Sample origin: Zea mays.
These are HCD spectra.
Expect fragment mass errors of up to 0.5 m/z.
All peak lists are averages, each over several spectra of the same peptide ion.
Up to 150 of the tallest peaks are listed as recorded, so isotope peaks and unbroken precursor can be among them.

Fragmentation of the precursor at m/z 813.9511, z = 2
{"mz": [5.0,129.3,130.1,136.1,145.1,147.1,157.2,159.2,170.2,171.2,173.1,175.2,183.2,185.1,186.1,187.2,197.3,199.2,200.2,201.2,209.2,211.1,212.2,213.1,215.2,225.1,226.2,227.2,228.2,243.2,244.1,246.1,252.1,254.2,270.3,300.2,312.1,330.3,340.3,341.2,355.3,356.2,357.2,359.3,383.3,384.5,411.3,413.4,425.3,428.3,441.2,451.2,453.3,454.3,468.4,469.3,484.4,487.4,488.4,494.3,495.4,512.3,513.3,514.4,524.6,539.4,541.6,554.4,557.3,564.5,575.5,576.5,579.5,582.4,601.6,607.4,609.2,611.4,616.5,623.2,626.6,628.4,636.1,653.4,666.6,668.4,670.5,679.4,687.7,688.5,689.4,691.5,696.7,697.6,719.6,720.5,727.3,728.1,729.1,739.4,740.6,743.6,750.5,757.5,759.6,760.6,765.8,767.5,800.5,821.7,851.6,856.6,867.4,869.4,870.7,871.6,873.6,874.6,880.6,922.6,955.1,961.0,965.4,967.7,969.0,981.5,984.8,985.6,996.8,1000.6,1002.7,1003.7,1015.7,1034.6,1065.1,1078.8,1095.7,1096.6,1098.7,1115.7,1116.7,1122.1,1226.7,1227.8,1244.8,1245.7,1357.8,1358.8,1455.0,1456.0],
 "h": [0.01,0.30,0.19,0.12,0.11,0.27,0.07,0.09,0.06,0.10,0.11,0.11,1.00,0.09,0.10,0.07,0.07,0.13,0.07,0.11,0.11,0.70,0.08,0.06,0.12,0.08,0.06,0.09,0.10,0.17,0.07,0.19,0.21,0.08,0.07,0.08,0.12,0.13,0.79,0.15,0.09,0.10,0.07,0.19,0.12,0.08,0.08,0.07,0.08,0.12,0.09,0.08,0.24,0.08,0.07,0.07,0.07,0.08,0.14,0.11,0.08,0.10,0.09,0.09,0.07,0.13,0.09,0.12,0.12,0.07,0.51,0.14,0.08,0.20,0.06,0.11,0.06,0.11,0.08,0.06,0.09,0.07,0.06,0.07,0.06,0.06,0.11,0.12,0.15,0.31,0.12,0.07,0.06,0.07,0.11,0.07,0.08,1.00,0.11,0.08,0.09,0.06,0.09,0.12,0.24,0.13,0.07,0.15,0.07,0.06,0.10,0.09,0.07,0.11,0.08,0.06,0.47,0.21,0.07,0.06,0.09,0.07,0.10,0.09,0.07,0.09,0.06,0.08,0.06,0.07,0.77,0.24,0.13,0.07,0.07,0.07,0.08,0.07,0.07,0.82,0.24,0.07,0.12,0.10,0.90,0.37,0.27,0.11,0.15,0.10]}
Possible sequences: {"ATPLELENAISELVK": "99%"}
PTMs: none
Molecular formula: C72H123N17O25
Share of listed intensity explained: 46%
Residues the ladder does not order: A1-T2
Labelled peaks: 728.1: y13^2 | 1244.8: y11 | 1115.7: y10 | 1002.7: y9 | 575.5: y5 | 873.6: y8 | 1245.7: y11+i | 688.5: y6 | 129.3: y1-18 | 147.1: y1 | 1357.8: y12 | 759.6: y7 | 1003.7: y9+i | 1116.7: y10+i | 252.1: b3-18 | 874.6: y8+i | 246.1: y2 | 359.3: y3 | 1455.0: y13 | 488.4: y4 | 576.5: y5+i | 760.6: y7+i | 383.3: b4 | 689.4: y6+i | 1226.7: y11-18 | 494.3: b5-18 | 173.1: b2 | 670.5: y6-18 or y12-18^2 | 145.1: a2 | 1358.8: y12+i | 607.4: b6-18 | 1456.0: y13+i | 512.3: b5 | 228.2: y2-18 | 1227.8: y11-18+i | 355.3: a4 | 856.6: y8-17 | 985.6: y9-17 | 270.3: b3 | 484.4: a5 | 1034.6: b10-18 | 1098.7: y10-17 | 922.6: b9-17